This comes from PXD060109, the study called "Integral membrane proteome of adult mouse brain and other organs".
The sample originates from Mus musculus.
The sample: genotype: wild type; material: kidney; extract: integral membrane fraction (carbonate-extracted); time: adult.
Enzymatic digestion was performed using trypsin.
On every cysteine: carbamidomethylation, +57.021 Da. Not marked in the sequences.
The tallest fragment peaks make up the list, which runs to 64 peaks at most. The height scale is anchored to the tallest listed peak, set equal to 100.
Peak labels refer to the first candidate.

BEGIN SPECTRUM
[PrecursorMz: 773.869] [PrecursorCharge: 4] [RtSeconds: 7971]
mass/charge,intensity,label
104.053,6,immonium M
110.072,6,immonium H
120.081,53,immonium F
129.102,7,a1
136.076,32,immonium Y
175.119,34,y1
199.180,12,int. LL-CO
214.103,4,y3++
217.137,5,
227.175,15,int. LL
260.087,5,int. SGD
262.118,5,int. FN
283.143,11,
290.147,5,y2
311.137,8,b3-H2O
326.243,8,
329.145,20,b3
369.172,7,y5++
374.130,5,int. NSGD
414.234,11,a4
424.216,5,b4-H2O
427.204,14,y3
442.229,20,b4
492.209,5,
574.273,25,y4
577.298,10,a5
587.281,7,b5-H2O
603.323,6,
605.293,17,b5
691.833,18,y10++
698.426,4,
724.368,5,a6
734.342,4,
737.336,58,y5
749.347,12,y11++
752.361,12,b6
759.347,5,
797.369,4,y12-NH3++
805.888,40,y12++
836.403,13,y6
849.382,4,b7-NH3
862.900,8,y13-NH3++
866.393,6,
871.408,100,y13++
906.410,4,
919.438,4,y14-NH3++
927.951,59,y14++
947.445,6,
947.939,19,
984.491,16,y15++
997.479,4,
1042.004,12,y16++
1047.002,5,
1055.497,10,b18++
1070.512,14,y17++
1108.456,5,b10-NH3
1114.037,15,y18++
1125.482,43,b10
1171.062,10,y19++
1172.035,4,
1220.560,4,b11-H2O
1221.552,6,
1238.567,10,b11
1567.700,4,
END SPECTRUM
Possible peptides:
1. (fo)-KGDIYFNSGDLLMIDRENFVYFHDR, probability 85%
2. none of these, probability 15%
Modified residues: formylation on the N-terminus
Molecular formula: C140H202N36O42S
Theoretical neutral mass: 3091.4498 Da
Cleavages seen: 20 of 24
Observed mass: 3091.447 Da
Order not shown by the fragments: K1-D3, R16-N18